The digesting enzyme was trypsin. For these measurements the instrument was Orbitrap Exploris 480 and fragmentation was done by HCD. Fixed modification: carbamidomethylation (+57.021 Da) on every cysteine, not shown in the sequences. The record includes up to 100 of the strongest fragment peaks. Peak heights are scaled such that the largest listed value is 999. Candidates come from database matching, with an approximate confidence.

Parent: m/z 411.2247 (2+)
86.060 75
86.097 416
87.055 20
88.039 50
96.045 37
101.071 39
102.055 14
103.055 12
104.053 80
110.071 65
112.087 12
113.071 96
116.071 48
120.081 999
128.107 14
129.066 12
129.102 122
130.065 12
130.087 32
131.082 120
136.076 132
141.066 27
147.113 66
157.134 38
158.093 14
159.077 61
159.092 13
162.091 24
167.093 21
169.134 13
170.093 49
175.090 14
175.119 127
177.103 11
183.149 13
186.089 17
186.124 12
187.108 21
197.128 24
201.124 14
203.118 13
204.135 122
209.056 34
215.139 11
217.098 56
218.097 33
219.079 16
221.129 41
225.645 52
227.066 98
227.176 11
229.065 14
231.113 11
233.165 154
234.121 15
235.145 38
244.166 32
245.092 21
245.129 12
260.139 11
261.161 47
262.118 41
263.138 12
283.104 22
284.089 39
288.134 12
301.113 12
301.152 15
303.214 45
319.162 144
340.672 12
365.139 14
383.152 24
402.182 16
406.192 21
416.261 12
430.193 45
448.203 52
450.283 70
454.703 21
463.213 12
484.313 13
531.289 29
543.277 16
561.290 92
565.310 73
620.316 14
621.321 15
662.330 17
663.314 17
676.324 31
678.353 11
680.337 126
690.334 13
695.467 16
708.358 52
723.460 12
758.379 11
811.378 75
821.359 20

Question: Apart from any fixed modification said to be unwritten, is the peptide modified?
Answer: Yes, the peptide bears deamidation on N5.

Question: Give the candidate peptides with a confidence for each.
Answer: LFLEN[Deamidated]GK
ID confidence: 0.99

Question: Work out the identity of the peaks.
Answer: y1+ (147.113), y2+ (204.135), y3+ (319.162), y4+ (448.203), y5+ (561.290), y6+ (708.358), b2+ (261.161), y1-H2O+ (129.102), y1-NH3+ (130.087), y2-H2O+ (186.124), y2-NH3+ (187.108), y3-H2O+ (301.152), y4-H2O+ (430.193), y5-H2O+ (543.277), a2+ (233.165), imm. L/I (86.097), imm. E (102.055), imm. F (120.081)

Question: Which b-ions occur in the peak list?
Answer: b2.

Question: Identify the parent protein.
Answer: Trans-1,2-dihydrobenzene-1,2-diol dehydrogenase (A0A8R1WMI4), residues 84 to 90.